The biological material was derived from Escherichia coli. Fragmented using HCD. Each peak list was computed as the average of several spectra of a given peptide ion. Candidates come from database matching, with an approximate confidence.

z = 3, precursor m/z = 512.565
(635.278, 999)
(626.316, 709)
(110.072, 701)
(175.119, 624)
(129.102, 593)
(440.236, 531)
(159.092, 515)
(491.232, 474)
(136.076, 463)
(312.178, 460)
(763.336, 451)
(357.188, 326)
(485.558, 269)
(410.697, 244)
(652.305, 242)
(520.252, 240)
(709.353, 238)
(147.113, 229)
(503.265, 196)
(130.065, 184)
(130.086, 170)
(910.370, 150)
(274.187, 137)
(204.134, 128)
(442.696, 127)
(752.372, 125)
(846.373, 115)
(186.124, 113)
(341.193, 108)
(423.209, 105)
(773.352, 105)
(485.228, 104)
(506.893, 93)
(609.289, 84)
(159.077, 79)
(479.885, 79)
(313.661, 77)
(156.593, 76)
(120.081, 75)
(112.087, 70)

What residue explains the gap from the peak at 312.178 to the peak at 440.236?
The observed gap, 128.058, agrees with the residue mass of glutamine (Q), 128.059.

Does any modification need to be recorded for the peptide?
Yes, it carries oxidation on M7.

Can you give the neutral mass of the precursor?
The calculation (m/z − 1.00728) × 3 returns 1534.673 Da.

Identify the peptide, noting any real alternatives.
  RAEYDQM(+15.99)WQHR 99%

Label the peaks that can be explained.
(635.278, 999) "b5"
(626.316, 709) "y4"
(110.072, 701) "immonium H"
(175.119, 624) "y1"
(129.102, 593) "?"
(440.236, 531) "y3"
(159.092, 515) "immonium W"
(491.232, 474) "parent-CH4SO³⁺"
(136.076, 463) "immonium Y"
(312.178, 460) "y2"
(763.336, 451) "b6"
(357.188, 326) "b3"
(485.558, 269) "?"
(410.697, 244) "?"
(652.305, 242) "?"
(520.252, 240) "b4"
(709.353, 238) "y5-CH4SO"
(147.113, 229) "?"
(503.265, 196) "?"
(130.065, 184) "?"
(130.086, 170) "?"
(910.370, 150) "b7"
(274.187, 137) "?"
(204.134, 128) "?"
(442.696, 127) "y6-NH3²⁺"
(752.372, 125) "?"
(846.373, 115) "b7-CH4SO"
(186.124, 113) "?"
(341.193, 108) "?"
(423.209, 105) "y3-NH3"
(773.352, 105) "y5"
(485.228, 104) "?"
(506.893, 93) "parent-NH3³⁺"
(609.289, 84) "y4-NH3"
(159.077, 79) "?"
(479.885, 79) "?"
(313.661, 77) "y4²⁺"
(156.593, 76) "y2²⁺"
(120.081, 75) "?"
(112.087, 70) "immonium R-NH3"

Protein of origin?
Curved DNA-binding protein (cbpA, P36659), residues 62 to 72.

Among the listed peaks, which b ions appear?
b3, b4, b5, b6 and b7.

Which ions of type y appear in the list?
y1, y2, y3, y4 and y5.

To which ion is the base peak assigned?
Ion: b5. m/z: 635.278. Corresponds to the first 5 residues (RAEYD), charge 1+.